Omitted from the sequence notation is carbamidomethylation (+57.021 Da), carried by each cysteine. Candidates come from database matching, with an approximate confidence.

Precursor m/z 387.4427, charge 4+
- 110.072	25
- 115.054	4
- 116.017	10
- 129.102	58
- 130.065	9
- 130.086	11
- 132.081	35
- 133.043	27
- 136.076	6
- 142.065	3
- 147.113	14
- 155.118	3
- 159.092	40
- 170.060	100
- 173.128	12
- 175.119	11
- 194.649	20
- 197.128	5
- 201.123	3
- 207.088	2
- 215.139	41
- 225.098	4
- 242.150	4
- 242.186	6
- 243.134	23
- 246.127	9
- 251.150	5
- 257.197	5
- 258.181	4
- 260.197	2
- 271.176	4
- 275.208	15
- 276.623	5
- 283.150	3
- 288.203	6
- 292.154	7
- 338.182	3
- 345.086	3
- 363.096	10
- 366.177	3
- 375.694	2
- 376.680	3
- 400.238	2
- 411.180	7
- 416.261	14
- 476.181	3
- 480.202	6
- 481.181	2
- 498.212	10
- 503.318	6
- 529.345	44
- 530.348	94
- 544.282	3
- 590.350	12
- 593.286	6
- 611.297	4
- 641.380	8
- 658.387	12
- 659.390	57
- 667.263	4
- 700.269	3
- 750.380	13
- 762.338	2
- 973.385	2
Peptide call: WCLHSICSDLKK (confidence 0.99)
PTMs: only the fixed ones; Elemental formula: C67H107N19O19S2; Theoretical neutral mass: 1545.7432 Da; Error: -1.0 ppm; Intensity explained: 29%; Organism: Dicentrarchus labrax; Observed mass: 1545.742 Da; Order not fixed by the main ion series: W1-L3, H4-I6
Assignments: immonium H 110.072, y1-H2O 129.102, y1-NH3 130.086, immonium C(cam) 133.043, y1 147.113, immonium W 159.092, y3++ 194.649, y2-H2O 257.197, y2-NH3 258.181, y2 275.208, y6++ 375.694, y4 503.318, y9++ 544.282, y5 590.350, y6 750.380

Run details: Sample species: Dicentrarchus labrax. Liver protein extracted in urea/thiourea/CHAPS, 2-D cleanup, SP3 preparation, Trypsin/LysC digestion; nanoLC on 50 cm C18 EASY-Spray column coupled to Q Exactive, positive DDA top-10 HCD; TOP3 precursor-intensity label-free quantification. Experimental condition: material: liver; time: 85 days of feeding. Digest: trypsin. For these measurements the instrument was Q Exactive.